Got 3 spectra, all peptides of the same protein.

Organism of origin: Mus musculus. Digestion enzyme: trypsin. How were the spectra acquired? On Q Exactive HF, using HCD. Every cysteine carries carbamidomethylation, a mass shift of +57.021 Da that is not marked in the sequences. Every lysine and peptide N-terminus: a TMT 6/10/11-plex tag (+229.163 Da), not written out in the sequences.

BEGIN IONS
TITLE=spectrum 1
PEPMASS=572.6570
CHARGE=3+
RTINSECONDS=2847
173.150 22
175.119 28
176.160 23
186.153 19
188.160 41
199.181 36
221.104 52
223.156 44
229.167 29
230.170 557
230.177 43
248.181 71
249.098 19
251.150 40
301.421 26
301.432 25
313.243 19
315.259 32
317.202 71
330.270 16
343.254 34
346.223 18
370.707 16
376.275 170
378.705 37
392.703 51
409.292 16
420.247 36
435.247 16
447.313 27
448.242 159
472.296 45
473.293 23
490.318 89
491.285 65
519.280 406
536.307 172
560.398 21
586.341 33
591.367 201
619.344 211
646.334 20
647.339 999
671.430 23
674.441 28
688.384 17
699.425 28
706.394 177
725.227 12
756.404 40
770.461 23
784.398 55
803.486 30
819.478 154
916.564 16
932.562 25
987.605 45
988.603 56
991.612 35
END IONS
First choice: SMAQHLIDTNK
Estimated probability: 0.99
Lower-ranked matches: n/a
Annotated peaks: {"int. HL-CO": 223.156, "intact tag": 230.170, "int. HL": 251.150, "b1": 317.202, "y1": 376.275, "b5++": 392.703, "a2": 420.247, "b2": 448.242, "y2-NH3": 473.293, "y2": 490.318, "a3": 491.285, "b3": 519.280, "y3": 591.367, "a4": 619.344, "b4": 647.339, "y4-H2O": 688.384, "y4": 706.394, "a5": 756.404, "b5": 784.398, "y5": 819.478, "y6": 932.562}

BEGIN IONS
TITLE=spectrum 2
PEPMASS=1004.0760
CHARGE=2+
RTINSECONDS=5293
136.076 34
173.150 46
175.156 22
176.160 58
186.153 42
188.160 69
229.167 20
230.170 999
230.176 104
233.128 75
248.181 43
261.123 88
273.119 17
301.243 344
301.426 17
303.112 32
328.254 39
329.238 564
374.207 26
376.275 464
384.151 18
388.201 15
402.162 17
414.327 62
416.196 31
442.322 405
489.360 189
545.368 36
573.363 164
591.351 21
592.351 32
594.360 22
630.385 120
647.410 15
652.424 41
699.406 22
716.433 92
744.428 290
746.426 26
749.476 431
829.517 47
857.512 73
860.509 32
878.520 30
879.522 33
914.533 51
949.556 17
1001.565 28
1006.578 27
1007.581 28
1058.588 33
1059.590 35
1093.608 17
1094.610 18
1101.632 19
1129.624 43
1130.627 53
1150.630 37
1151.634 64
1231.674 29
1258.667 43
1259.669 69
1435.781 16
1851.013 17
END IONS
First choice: VLMGNIGSGAEPYIK
Estimated probability: 0.99
Lower-ranked matches: n/a
Annotated peaks: {"immonium Y": 136.076, "intact tag": 230.170, "int. PY-CO": 233.128, "int. PY": 261.123, "int. GSGA": 273.119, "a1": 301.243, "int. MGN": 303.112, "b1": 329.238, "int. PYI": 374.207, "y1": 376.275, "a2": 414.327, "int. LMGN": 416.196, "b2": 442.322, "y2": 489.360, "a3": 545.368, "b3": 573.363, "b4": 630.385, "y3": 652.424, "a5": 716.433, "b5": 744.428, "y4": 749.476, "a6": 829.517, "b6": 857.512, "y5-H2O": 860.509, "y5": 878.520, "y5 isotope": 879.522, "b7": 914.533, "y6": 949.556, "b8": 1001.565, "y7": 1006.578, "y7 isotope": 1007.581, "b9": 1058.588, "b9 isotope": 1059.590, "y8": 1093.608, "y8 isotope": 1094.610, "a10": 1101.632, "b10": 1129.624, "b10 isotope": 1130.627, "y9": 1150.630, "b11": 1258.667}

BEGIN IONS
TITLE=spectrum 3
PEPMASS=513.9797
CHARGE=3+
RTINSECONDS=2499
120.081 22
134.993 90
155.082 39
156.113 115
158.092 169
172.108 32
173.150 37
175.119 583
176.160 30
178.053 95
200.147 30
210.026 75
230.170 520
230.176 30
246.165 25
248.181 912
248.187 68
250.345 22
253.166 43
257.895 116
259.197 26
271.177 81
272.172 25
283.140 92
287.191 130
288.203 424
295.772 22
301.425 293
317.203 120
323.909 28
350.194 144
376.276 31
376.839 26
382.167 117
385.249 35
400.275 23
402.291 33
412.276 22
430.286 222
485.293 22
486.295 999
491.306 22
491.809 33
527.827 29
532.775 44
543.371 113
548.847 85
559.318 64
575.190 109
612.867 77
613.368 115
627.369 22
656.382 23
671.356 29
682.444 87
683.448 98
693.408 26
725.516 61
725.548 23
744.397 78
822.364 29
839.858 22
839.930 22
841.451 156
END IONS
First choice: SLLRPGQAAELR
Estimated probability: 0.99
Lower-ranked matches: n/a
Annotated peaks: {"y1-NH3": 158.092, "y1": 175.119, "intact tag": 230.170, "y2-NH3": 271.177, "int. PGQ": 283.140, "y2": 288.203, "b1": 317.203, "a2": 402.291, "b2-H2O": 412.276, "b2": 430.286, "b7++": 491.306, "b3": 543.371, "y5": 559.318, "b4-NH3": 682.444, "y7": 744.397, "y8": 841.451}

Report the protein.
Dedicator of cytokinesis protein 10 (Dock10, Q8BZN6).